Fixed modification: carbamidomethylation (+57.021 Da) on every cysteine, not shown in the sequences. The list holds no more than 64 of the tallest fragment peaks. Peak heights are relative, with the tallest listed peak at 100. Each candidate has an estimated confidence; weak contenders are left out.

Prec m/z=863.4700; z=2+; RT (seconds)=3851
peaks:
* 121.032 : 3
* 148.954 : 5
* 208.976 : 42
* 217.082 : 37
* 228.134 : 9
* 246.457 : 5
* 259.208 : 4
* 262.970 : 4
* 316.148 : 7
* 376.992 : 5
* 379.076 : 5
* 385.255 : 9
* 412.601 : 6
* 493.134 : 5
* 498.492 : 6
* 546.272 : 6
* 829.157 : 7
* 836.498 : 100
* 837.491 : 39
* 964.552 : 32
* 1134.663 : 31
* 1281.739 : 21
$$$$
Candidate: SEVQFGLQPSGPLPLR isolated at M+1
Estimated probability: 90%
Could also be: n/a
Mods: none | Theoretical neutral mass: 1723.9257 Da | Bonds covered: 7 of 15 | Protein match: Acid phosphatase type 7 (ACP7, Q6ZNF0) | Position in protein: 58-73 | Taxon: Homo sapiens | Residues whose order the peaks leave open: S1-E2, G6-L7, P9-L13, P14-R16
Peak labels: b2 = 217.082; internal-VQ = 228.134; b3 = 316.148; y3 = 385.255; y8 = 836.498; y9 = 964.552; y11 = 1134.663; y12 = 1281.739

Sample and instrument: In terms of species, the sample is from Homo sapiens. Proteolysis was carried out with trypsin. Fragmentation: HCD.